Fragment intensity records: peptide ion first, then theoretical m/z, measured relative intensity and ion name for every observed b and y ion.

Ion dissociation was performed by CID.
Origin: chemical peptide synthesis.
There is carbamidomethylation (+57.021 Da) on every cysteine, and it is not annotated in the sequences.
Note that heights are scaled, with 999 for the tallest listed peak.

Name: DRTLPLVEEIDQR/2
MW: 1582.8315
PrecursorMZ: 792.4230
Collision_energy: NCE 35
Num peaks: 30
272.1353 15 b2
303.1775 575 y2
348.7056 1 b6++
395.1905 4 y6++
398.2398 1 b7++
418.2045 6 y3
462.7611 1 b8++
486.2671 17 b4
501.2667 4 y8++
527.2824 8 b9++
531.2885 55 y4
549.7931 9 y9++
583.3198 4 b5
606.3351 7 y10++
656.8590 21 y11++
660.3311 54 y5
696.4039 32 b6
705.3672 6 b12++
734.9095 636 y12++
795.4723 5 b7
888.4421 22 y7
924.5149 67 b8
1001.5262 13 y8
1053.5575 95 b9
1098.5790 107 y9
1166.6416 180 b10
1211.6631 26 y10
1281.6685 999 b11
1312.7107 43 y11
1409.7271 22 b12

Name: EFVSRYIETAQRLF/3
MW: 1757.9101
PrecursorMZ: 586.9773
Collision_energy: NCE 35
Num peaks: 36
166.0863 17 y1
218.1394 1 y3++
277.1183 40 b2
279.1703 51 y2
282.1686 24 y4++
310.1635 1 b5++
317.6872 47 y5++
368.2110 203 y6++
376.1867 11 b3
432.7323 89 y7++
435.2714 173 y3
448.2372 39 b7++
463.2187 8 b4
489.2744 109 y8++
512.7585 90 b8++
563.2824 999 b9++
563.3300 999 y4
598.8010 72 b10++
619.3198 6 b5
634.3671 237 y5
648.8566 37 y10++
662.8303 54 b11++
692.3726 234 y11++
735.4148 370 y6
740.8808 112 b12++
741.9068 321 y12++
782.3832 22 b6
797.4229 638 b13++
815.4410 9 y13++
864.4574 307 y7
895.4672 40 b7
977.5414 10 y8
1024.5098 23 b8
1125.5575 5 b9
1140.6047 1 y9
1196.5946 2 b10

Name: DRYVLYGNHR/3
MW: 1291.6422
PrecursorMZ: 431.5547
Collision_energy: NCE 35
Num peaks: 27
156.5926 16 y2++
175.1190 71 y1
213.6140 34 y3++
218.1030 3 b3++
242.1248 112 y4++
267.6372 9 b4++
272.1353 40 b2
312.1779 70 y2
323.6564 594 y5++
380.1985 131 y6++
405.7109 59 b6++
426.2208 324 y3
434.2216 1 b7++
435.1987 33 b3
483.2422 882 y4
491.2431 6 b8++
511.2643 19 y8++
534.2671 660 b4
559.7725 52 b9++
589.3149 1 y9++
646.3056 568 y5
647.3511 999 b5
759.3896 41 y6
810.4145 54 b6
858.4581 1 y7
867.4359 17 b7
981.4789 9 b8

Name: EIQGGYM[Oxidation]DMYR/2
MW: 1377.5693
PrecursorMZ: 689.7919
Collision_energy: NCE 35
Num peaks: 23
243.1339 15 b2
338.1823 179 y2
366.1462 3 y5++
371.1925 47 b3
428.2140 11 b4
469.2228 80 y3
476.1886 11 y7++
485.2354 27 b5
504.6993 16 y8++
568.7286 999 y9++
584.2497 244 y4
625.2706 54 y10++
648.2988 65 b6
731.2851 321 y5
795.3342 18 b7
894.3484 184 y6
910.3611 24 b8
951.3699 198 y7
1008.3914 769 y8
1041.4016 26 b9
1136.4500 81 y9
1204.4650 38 b10
1249.5341 44 y10

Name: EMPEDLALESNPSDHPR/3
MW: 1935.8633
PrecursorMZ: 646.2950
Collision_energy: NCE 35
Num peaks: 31
205.1190 2 y3++
261.0904 27 b2
272.1717 16 y2
306.1484 2 y5++
354.6748 6 y6++
358.1431 9 b3
409.2306 7 y3
411.6963 32 y7++
455.2123 55 y8++
487.1857 7 b4
519.7336 56 y9++
524.2576 13 y4
576.2756 119 y10++
602.2126 29 b5
611.7942 140 y11++
668.3362 97 y12++
708.3423 17 y6
715.2967 6 b6
725.8497 113 y13++
786.3339 9 b7
790.3710 121 y14++
822.3853 46 y7
833.3567 18 b15++
838.8973 999 y15++
899.4179 4 b8
909.4173 2 y8
1028.4604 1 b9
1115.4926 1 b10
1151.5439 1 y10
1222.5811 3 y11
1450.6921 1 y13

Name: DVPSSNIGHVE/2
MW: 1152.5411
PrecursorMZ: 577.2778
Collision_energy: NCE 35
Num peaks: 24
215.1026 18 b2
247.1288 5 y2
312.1554 3 b3
378.1878 1 y7++
384.1878 5 y3
399.1874 6 b4
421.7038 1 y8++
441.2092 24 y4
454.2170 3 b9++
470.2302 999 y9++
486.2195 5 b5
503.7513 39 b10++
519.7643 20 y10++
554.2933 17 y5
600.2624 3 b6
668.3362 5 y6
713.3464 16 b7
755.3682 11 y7
770.3679 3 b8
842.4003 9 y8
907.4268 4 b9
939.4531 88 y9
1006.4952 12 b10
1038.5215 1 y10

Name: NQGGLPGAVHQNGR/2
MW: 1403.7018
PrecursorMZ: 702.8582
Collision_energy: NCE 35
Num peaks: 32
232.1404 5 y2
243.1088 31 b2
300.1302 8 b3
346.1833 23 y3
357.1517 52 b4
391.2068 11 y7++
419.7176 4 y8++
466.2408 1 b10++
468.2439 125 y9++
470.2358 82 b5
474.2419 55 y4
524.7859 24 y10++
530.2701 1 b11++
553.2967 17 y11++
567.2885 7 b6
581.8074 141 y12++
587.2916 3 b12++
611.3008 163 y5
624.3100 4 b7
645.8367 23 y13++
710.3693 56 y6
781.4064 23 y7
794.4155 37 b9
838.4278 38 y8
931.4744 48 b10
935.4806 999 y9
1048.5647 22 y10
1059.5330 23 b11
1105.5861 28 y11
1162.6075 79 y12
1173.5759 12 b12
1230.5974 5 b13

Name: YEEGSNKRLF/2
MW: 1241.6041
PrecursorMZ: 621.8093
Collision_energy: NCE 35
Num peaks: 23
279.1703 40 y2
293.1132 373 b2
339.2083 13 y5++
382.7243 13 y6++
411.2350 245 y7++
422.1558 115 b3
435.2714 254 y3
475.7563 999 y8++
479.1772 11 b4
482.7278 207 b8++
539.2698 247 b9++
540.2776 390 y9++
563.3664 121 y4
566.2093 19 b5
677.4093 127 y5
680.2522 15 b6
764.4413 159 y6
808.3472 22 b7
821.4628 656 y7
950.5054 535 y8
964.4483 42 b8
1077.5323 6 b9
1079.5480 29 y9

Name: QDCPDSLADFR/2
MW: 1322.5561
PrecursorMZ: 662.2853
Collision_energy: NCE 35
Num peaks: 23
244.0928 47 b2
311.1714 1 y5++
322.1874 523 y2
404.1234 186 b3
412.2009 1 y7++
437.2143 297 y3
460.7273 214 y8++
501.1762 3 b4
508.2514 523 y4
540.7426 283 y9++
598.2560 56 y10++
616.2031 42 b5
621.3355 199 y5
703.2352 8 b6
708.3675 227 y6
816.3193 37 b7
823.3945 60 y7
887.3564 36 b8
920.4472 999 y8
1002.3833 191 b9
1080.4779 177 y9
1149.4517 24 b10
1195.5048 16 y10

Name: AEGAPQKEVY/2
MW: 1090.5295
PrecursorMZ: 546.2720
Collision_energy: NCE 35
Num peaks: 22
182.0812 282 y1
201.0870 41 b2
258.1085 61 b3
281.1496 61 y2
329.1456 182 b4
341.6796 5 b7++
382.2029 26 y6++
406.2009 122 b8++
410.1922 12 y3
426.1983 7 b5
455.7351 966 b9++
510.7535 5 y9++
538.2871 21 y4
554.2569 20 b6
666.3457 7 y5
682.3519 21 b7
763.3985 440 y6
811.3945 236 b8
834.4356 8 y7
891.4570 103 y8
910.4629 999 b9
1020.4996 1 y9

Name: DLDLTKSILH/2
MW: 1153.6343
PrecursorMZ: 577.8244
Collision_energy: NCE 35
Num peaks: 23
229.1183 277 b2
269.1608 231 y2
299.1896 14 y5++
343.6896 24 b6++
344.1452 735 b3
349.7134 40 y6++
382.2449 65 y3
387.2056 1 b7++
406.2554 342 y7++
457.2293 118 b4
463.7689 992 y8++
469.2769 383 y4
500.2897 7 b9++
520.3110 960 y9++
558.2770 272 b5
597.3719 457 y5
686.3719 41 b6
698.4196 999 y6
773.4039 73 b7
811.5036 355 y7
886.4880 145 b8
926.5306 490 y8
999.5721 767 b9

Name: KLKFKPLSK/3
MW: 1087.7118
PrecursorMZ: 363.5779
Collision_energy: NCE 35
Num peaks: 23
147.1128 84 y1
174.1181 1 y3++
222.6445 717 y4++
234.1448 62 y2
242.1863 101 b2
259.1785 13 b4++
286.6920 15 y5++
323.2260 258 b5++
347.2289 82 y3
360.2262 13 y6++
370.2813 32 b3
371.7523 17 b6++
424.2737 302 y7++
428.2944 111 b7++
444.2816 665 y4
471.8104 538 b8++
480.8157 999 y8++
517.3497 147 b4
572.3766 16 y5
645.4446 80 b5
719.4450 90 y6
742.4974 1 b6
847.5400 1 y7